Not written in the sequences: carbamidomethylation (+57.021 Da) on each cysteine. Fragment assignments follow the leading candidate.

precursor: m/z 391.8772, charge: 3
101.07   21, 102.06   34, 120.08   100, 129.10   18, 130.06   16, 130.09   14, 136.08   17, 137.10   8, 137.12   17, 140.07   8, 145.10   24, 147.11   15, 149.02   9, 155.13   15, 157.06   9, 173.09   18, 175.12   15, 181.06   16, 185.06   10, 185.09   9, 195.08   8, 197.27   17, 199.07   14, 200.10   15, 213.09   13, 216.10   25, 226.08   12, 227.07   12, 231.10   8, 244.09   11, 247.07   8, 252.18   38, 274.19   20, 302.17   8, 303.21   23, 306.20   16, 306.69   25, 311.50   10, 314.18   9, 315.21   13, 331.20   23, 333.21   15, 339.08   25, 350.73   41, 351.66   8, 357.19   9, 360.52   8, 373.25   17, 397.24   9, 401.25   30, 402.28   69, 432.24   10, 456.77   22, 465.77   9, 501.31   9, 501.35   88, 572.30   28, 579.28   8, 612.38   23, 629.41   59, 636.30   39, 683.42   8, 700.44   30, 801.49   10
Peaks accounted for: 101.07 imm(Q), 102.06 imm(E), 129.10 y1-H2O, 130.09 y1-NH3, 145.10 internal-TA-CO, 147.11 y1, 173.09 internal-TA, 200.10 internal-AQ, 213.09 internal-ET-H2O, 216.10 a2, 226.08 b2-H2O, 227.07 b2-NH3, 231.10 internal-ET, 244.09 b2, 303.21 y2, 306.69 y5-NH3++, 315.21 y5++, 350.73 y6++, 401.25 y7++, 402.28 y3, 456.77 y8-H2O++, 465.77 y8++, 501.35 y4, 612.38 y5-NH3, 629.41 y5, 683.42 y6-NH3, 700.44 y6, 801.49 y7
Candidates, best first:
1) NEETAQVVRK [0.99]
Modifications: none; Molecular formula: C48H84N16O18; Monoisotopic mass: 1172.6149 Da; Precursor mass error: -4.4 ppm; Share of listed intensity explained: 53%; Residues the ladder does not order: N1-E2

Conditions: Sample source (organism): Homo sapiens. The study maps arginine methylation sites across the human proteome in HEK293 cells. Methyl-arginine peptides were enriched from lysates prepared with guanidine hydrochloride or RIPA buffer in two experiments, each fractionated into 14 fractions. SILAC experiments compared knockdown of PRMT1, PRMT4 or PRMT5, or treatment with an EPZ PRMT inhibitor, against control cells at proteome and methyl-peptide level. Sample details: strain: HEK293; material: cells; extract: total proteome; method: SILAC labelling; fraction: 07. The proteins had been digested by trypsin. Fragmentation by HCD.